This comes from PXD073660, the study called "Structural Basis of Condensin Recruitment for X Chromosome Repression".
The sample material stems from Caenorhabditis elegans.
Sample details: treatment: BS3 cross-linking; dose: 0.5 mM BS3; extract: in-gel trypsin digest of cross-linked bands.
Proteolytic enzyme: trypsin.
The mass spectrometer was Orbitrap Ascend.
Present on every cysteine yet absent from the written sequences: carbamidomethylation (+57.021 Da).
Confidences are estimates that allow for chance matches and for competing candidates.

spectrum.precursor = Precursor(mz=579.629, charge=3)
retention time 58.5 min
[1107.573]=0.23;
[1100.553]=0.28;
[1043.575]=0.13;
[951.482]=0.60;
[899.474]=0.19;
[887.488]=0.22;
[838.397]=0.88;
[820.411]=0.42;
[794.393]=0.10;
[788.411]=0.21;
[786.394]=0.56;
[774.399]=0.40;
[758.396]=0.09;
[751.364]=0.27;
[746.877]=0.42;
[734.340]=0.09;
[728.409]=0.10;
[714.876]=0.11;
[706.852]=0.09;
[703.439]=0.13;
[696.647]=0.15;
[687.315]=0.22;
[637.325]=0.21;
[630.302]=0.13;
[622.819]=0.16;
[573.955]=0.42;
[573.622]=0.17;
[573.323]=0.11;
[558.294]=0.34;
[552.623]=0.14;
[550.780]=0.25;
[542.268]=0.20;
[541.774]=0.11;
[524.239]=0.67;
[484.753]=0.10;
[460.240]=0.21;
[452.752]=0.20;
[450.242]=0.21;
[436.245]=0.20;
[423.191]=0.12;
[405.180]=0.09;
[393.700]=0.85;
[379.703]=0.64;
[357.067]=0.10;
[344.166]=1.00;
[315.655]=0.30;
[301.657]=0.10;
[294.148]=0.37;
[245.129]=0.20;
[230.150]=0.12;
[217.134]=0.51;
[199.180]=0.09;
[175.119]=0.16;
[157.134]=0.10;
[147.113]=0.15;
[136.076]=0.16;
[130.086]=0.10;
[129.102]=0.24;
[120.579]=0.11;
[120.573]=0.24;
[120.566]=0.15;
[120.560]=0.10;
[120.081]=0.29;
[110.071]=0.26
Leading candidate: PFTFHGVISNITEM[Oxidation]K
Confidence: 99%
Chemical formula: C79H121N19O23S; Share of listed intensity explained: 80%; Bond coverage: 13 of 14; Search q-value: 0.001; Protein: Zinc finger protein sdc-3 (sdc-3, P34706); Protein positions: 1912-1926; Measured neutral mass: 1735.865 Da; Specificity: one end was not made by the enzyme; Stretches of unproven order: T3-F4
Peak annotations:
[1107.573]=0.23 <y10+>;
[1100.553]=0.28 <b10+>;
[1043.575]=0.13 <y10-CH4SO+>;
[951.482]=0.60 <y8+>;
[899.474]=0.19 <b8+>;
[887.488]=0.22 <y8-CH4SO+>;
[838.397]=0.88 <y7+>;
[820.411]=0.42 <y14++>;
[794.393]=0.10 <?>;
[788.411]=0.21 <y14-CH4SO++>;
[786.394]=0.56 <b7+>;
[774.399]=0.40 <y7-CH4SO+>;
[758.396]=0.09 <a7+>;
[751.364]=0.27 <y6+>;
[746.877]=0.42 <y13++>;
[734.340]=0.09 <y6-NH3+>;
[728.409]=0.10 <?>;
[714.876]=0.11 <y13-CH4SO++>;
[706.852]=0.09 <?>;
[703.439]=0.13 <?>;
[696.647]=0.15 <?>;
[687.315]=0.22 <?>;
[637.325]=0.21 <y5+>;
[630.302]=0.13 <b5+>;
[622.819]=0.16 <y11++>;
[573.955]=0.42 <parent-NH3+++>;
[573.622]=0.17 <parent-H2O+++>;
[573.323]=0.11 <y5-CH4SO+>;
[558.294]=0.34 <parent-CH4SO+++>;
[552.623]=0.14 <?>;
[550.780]=0.25 <b10++>;
[542.268]=0.20 <b10-NH3++>;
[541.774]=0.11 <b10-H2O++>;
[524.239]=0.67 <y4+>;
[484.753]=0.10 <b9-H2O++>;
[460.240]=0.21 <y4-CH4SO+>;
[452.752]=0.20 <?>;
[450.242]=0.21 <b8++>;
[436.245]=0.20 <?>;
[423.191]=0.12 <y3+>;
[405.180]=0.09 <y3-H2O+>;
[393.700]=0.85 <b7++>;
[379.703]=0.64 <?>;
[357.067]=0.10 <?>;
[344.166]=1.00 <b6++>;
[315.655]=0.30 <b5++>;
[301.657]=0.10 <?>;
[294.148]=0.37 <y2+>;
[245.129]=0.20 <b2+>;
[230.150]=0.12 <y2-CH4SO+>;
[217.134]=0.51 <a2+>;
[199.180]=0.09 <?>;
[175.119]=0.16 <?>;
[157.134]=0.10 <?>;
[147.113]=0.15 <y1+>;
[136.076]=0.16 <?>;
[130.086]=0.10 <y1-NH3+>;
[129.102]=0.24 <y1-H2O+>;
[120.579]=0.11 <?>;
[120.573]=0.24 <?>;
[120.566]=0.15 <?>;
[120.560]=0.10 <?>;
[120.081]=0.29 <immonium F>;
[110.071]=0.26 <immonium H>